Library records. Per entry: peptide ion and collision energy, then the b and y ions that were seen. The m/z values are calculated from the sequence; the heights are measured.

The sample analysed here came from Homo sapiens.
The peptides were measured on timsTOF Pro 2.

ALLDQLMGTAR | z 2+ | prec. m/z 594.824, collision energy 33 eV
(1117.603 6) [y10]
(1004.519 46) [y9]
(891.435 100) [y8]
(785.423 6) [b7]
(776.408 38) [y7]
(654.382 14) [b6]
(648.350 61) [y6]
(541.298 24) [b5]
(535.266 57) [y5]
(413.239 13) [b4]
(404.225 52) [y4]
(347.204 11) [y3]
(298.213 6) [b3]

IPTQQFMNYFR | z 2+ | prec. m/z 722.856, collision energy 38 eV
(1331.620 31) [y10]
(1234.567 16) [y9]
(1133.520 39) [y8]
(1005.461 100) [y7]
(877.403 59) [y6]
(846.418 77) [b7]
(730.334 53) [y5]
(715.377 68) [b6]
(599.294 89) [y4]
(485.251 95) [y3]

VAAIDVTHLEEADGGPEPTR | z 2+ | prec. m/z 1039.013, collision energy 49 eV
(1508.698 24) [y14]
(1407.650 38) [y13]
(1364.669 16) [b13]
(1270.591 34) [y12]
(1249.642 43) [b12]
(1157.507 51) [y11]
(1049.563 84) [b10]
(920.520 47) [b9]
(899.422 38) [y9]
(828.385 44) [y8]
(807.436 51) [b8]
(713.358 64) [y7]
(670.377 90) [b7]
(599.315 100) [y5]
(569.329 54) [b6]
(470.261 64) [b5]

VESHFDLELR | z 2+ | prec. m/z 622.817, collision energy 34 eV
(957.431 49) [b8]
(929.484 37) [y7]
(792.425 31) [y6]
(715.305 23) [b6]
(645.357 39) [y5]
(600.278 38) [b5]
(530.330 37) [y4]
(288.203 100) [y2]

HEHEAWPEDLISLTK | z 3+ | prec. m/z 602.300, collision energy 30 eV
(1015.567 58) [y9]
(918.514 14) [y8]
(790.327 100) [b6]
(789.472 42) [y7]
(674.445 25) [y6]
(622.770 39) [b10++]
(604.247 52) [b5]
(561.361 74) [y5]
(533.210 62) [b4]
(508.287 30) [y9++]
(448.277 84) [y4]
(395.667 59) [b6++]
(267.109 79) [b2]

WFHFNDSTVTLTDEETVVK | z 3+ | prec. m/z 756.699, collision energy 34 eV
(1134.589 55) [y10]
(1134.500 62) [b9]
(1061.492 35) [b18++]
(1035.432 16) [b8]
(1033.541 39) [y9]
(967.971 63) [y17++]
(920.457 62) [y8]
(847.352 56) [b6]
(819.409 69) [y7]
(711.372 52) [y13++]
(618.278 63) [b10++]
(575.340 100) [y5]
(471.214 72) [b3]
(467.696 68) [b7++]
(424.180 81) [b6++]

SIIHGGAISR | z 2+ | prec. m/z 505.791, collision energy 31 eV
(810.458 44) [y8]
(749.430 36) [b8]
(697.374 70) [y7]
(636.346 28) [b7]
(560.315 100) [y6]
(503.294 39) [y5]
(451.266 31) [b4]
(446.272 42) [y4]
(375.235 55) [y3]
(262.151 53) [y2]
(201.123 33) [b2]